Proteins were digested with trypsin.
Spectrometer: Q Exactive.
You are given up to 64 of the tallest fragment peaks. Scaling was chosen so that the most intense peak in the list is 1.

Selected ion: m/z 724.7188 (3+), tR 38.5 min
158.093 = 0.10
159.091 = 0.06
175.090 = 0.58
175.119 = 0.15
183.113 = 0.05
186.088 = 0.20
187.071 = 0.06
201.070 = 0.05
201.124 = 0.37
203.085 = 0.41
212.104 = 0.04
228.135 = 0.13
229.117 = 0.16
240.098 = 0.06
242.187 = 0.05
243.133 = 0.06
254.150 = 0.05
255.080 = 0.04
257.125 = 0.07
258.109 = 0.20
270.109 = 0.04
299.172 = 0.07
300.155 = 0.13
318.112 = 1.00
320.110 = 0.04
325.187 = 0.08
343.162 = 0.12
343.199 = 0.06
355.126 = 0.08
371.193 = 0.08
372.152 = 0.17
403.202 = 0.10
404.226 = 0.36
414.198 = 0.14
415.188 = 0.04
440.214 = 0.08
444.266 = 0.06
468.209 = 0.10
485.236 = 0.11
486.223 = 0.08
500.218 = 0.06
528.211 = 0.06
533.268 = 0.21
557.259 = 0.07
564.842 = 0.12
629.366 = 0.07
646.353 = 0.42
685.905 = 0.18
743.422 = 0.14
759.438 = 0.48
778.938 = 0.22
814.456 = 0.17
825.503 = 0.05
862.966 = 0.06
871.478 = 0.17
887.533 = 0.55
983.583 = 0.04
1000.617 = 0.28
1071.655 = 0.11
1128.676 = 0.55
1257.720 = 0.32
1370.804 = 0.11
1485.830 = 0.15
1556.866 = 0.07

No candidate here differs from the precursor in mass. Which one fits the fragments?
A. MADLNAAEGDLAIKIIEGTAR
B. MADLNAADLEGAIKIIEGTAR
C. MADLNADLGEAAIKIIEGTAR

Answer: B
Compare the matched b and y ions: 17 for A, 23 for B and 15 for C.

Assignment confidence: confident
Fragment matches:
318.112 b3
175.090 a2
887.533 y8
1128.676 y11
759.438 y7
646.353 y6
203.085 b2
201.124 int. DL-CO
404.226 y4
1257.720 y12
1000.617 y9
778.938 y15²⁺
533.268 y5
186.088 int. NA
258.109 int. AAD
685.905 y13²⁺
372.152 int. NAAD
814.456 y16²⁺
871.478 y17²⁺
229.117 int. DL
175.119 y1
1485.830 y14
743.422 y14²⁺
414.198 int. ADLN
300.155 int. ADL
228.135 int. LN
343.162 int. DLN
564.842 y11²⁺
1370.804 y13
1071.655 y10
158.093 y1-NH3
371.193 int. AADL
1556.866 y15
629.366 y12²⁺
299.172 int. LNA
257.125 int. NAA
187.071 int. AD
444.266 y8²⁺
243.133 int. LE
862.966 y17-NH3²⁺
528.211 b5-NH3
242.187 int. IK
983.583 y9-NH3